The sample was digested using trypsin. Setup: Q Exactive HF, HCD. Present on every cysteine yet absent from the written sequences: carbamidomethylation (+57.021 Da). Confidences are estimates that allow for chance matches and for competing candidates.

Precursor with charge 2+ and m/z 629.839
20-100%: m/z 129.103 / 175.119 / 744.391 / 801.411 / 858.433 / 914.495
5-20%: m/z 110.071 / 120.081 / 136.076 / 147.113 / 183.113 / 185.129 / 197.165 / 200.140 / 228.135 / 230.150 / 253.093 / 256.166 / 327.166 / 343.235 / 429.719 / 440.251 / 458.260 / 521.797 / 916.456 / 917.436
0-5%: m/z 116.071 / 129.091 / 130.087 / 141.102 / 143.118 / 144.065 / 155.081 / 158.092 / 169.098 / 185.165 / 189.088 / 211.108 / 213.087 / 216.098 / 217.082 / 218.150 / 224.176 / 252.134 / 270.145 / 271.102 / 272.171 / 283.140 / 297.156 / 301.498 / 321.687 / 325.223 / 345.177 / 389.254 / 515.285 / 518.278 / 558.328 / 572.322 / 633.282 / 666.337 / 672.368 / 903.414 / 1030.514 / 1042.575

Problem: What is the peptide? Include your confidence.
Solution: DTKLGPEEITR (99%)

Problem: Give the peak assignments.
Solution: 155.081 -> int GP, 158.092 -> y1-NH3, 175.119 -> y1, 189.088 -> a2, 217.082 -> b2, 230.150 -> int TK, 325.223 -> int TKL-H2O, 327.166 -> b3-H2O, 343.235 -> int TKL, 345.177 -> b3, 389.254 -> y3, 440.251 -> b4-H2O, 458.260 -> b4, 515.285 -> b5, 521.797 -> y9^2, 572.322 -> y10^2, 744.391 -> y6, 801.411 -> y7, 914.495 -> y8

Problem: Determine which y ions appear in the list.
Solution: y1, y3, y6, y7, y8, y9 and y10.

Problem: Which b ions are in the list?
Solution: b2, b3, b4 and b5.

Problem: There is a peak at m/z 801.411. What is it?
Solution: At m/z 801.411: y7, corresponding to the last 7 residues (GPEEITR), charge 1+.